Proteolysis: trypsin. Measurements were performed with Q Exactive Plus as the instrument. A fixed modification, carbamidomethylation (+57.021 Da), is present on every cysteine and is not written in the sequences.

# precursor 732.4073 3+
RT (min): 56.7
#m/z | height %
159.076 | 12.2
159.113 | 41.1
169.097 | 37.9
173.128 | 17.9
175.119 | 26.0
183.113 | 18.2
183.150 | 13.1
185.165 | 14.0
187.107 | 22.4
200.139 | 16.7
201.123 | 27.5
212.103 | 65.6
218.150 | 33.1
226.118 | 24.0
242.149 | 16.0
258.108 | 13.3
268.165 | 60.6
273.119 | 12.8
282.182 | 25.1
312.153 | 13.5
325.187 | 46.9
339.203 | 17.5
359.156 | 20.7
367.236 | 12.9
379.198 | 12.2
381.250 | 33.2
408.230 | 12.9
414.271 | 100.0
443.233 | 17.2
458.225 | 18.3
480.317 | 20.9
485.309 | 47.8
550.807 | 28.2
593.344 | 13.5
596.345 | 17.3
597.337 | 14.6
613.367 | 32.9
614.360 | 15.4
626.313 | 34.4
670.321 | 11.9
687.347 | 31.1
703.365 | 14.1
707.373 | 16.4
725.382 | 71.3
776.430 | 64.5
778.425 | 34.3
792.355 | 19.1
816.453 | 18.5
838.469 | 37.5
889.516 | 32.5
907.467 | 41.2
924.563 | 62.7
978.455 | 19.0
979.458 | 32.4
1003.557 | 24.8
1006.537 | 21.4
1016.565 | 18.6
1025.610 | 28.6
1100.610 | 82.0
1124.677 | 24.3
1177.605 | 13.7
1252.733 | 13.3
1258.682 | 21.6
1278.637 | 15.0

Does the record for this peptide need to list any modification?
No reportable modification.

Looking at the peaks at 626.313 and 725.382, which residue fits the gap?
Gap of 99.069 observed, consistent with residue mass 99.068 for valine (V).

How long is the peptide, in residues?
The peptide has 21 residues.

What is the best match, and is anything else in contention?
VTEQPAVIVSAPNLYQAPVAK
Probability: 99%

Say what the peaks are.
159.076 (internal SA); 159.113 (y3^2); 169.097 (internal PA); 173.128 (a2); 183.113 (b2-18); 187.107 (internal VS); 200.139 (y2-18); 201.123 (b2); 212.103 (internal PN); 218.150 (y2); 226.118 (internal QP); 258.108 (internal EQ); 268.165 (internal PAV); 312.153 (b3-18); 325.187 (internal PNL); 339.203 (internal APVA); 359.156 (internal TEQ); 381.250 (internal PAVI); 414.271 (y4); 458.225 (b4); 480.317 (internal PAVIV); 485.309 (y5); 550.807 (y10^2); 596.345 (y6-17); 613.367 (y6); 626.313 (b6); 687.347 (internal PNLYQA); 707.373 (b7-18); 725.382 (b7); 776.430 (y7); 838.469 (b8); 889.516 (y8); 1003.557 (y9); 1100.610 (y10); 1258.682 (y12)

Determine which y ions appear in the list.
y2, y3, y4, y5, y6, y7, y8, y9, y10 and y12.

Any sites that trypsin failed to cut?
No, none.

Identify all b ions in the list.
b2, b4, b6, b7 and b8.